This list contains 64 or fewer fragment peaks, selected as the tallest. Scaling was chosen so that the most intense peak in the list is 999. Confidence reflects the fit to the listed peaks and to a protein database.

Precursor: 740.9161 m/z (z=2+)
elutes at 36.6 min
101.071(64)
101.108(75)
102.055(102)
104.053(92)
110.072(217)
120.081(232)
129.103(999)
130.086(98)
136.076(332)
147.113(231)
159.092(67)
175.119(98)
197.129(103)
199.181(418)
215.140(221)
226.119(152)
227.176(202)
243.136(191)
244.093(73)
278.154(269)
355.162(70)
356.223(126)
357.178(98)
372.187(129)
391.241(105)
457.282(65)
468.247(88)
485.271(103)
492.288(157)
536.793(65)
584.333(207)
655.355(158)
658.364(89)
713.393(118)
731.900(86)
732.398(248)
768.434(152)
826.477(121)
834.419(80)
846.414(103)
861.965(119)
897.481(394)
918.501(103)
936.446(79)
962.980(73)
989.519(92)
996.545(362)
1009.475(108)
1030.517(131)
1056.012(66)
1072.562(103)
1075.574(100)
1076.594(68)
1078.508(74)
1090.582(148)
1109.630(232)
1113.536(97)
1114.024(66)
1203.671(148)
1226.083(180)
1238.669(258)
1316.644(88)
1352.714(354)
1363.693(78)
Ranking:
- KNELVELYTLMK - 50%
- KNELVEIYTLMK - 50%
Mass alone cannot separate the I and L versions.
Identified fragments (best match): 101.108 = a1, 102.055 = imm. E, 104.053 = imm. M, 129.103 = y1-H2O, 130.086 = y1-NH3, 136.076 = imm. Y, 147.113 = y1, 197.129 = int TL-H2O, 215.140 = int TL, 226.119 = b2-NH3, 243.136 = int EL, 244.093 = int NE, 278.154 = y2, 355.162 = b3-NH3, 357.178 = int NEL, 372.187 = b3, 391.241 = y3, 457.282 = a4, 468.247 = b4-NH3, 485.271 = b4, 492.288 = y4, 536.793 = b9-H2O^2, 584.333 = b5, 655.355 = y5, 713.393 = b6, 731.900 = p-H2O^2, 732.398 = p-NH3^2, 768.434 = y6, 826.477 = b7, 897.481 = y7, 989.519 = b8, 996.545 = y8, 1072.562 = b9-H2O, 1090.582 = b9, 1109.630 = y9, 1203.671 = b10, 1238.669 = y10, 1352.714 = y11

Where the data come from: The study covers Nitratidesulfovibrio vulgaris str. Hildenborough and Methanococcus maripaludis S2. Sample details: material: whole cells; medium: CCMA medium, anaerobic, 37 °C; time: stationary phase. Digestion protease: trypsin. The mass spectrometer used was Orbitrap Exploris 480, with HCD as the fragmentation method.